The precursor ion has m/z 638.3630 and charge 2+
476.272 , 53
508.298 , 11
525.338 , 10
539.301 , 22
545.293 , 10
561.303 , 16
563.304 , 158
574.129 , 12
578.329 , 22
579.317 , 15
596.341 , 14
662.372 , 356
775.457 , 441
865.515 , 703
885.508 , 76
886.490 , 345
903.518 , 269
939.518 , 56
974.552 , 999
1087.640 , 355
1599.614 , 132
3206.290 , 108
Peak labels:
- y4, 476.272
- y5, 563.304
- y6, 662.372
- y7, 775.457
- y8, 903.518
- y9, 974.552
- y10, 1087.640
- y5-H2O, 545.293
- y8-H2O, 885.508
- y8-NH3, 886.490
- b6-H2O, 596.341
Leading candidate: STIAQLVSSLEK
How sure: 0.99
Calculated mass: 1274.7082 Da
Share of listed intensity explained: 74%
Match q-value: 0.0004
Protein: ATP synthase subunit alpha (atpA, Q180W8)
Position in protein: 203-214
Order not fixed by the main ion series: S1-T2, S9-K12

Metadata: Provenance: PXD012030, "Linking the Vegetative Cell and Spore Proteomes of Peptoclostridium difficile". The sample material stems from Clostridioides difficile 630. The study compares the proteomes of Peptoclostridium difficile vegetative cells and spores. 15N-labelled vegetative cells are mixed with unlabelled spores for relative quantification of proteins shared or specific to each cell form. Sample conditions: strain: 630; method: 15N metabolic labelling; ZIC-HILIC fractionation; nanoLC FT-ICR MS/MS. Peptides were generated by digestion with trypsin.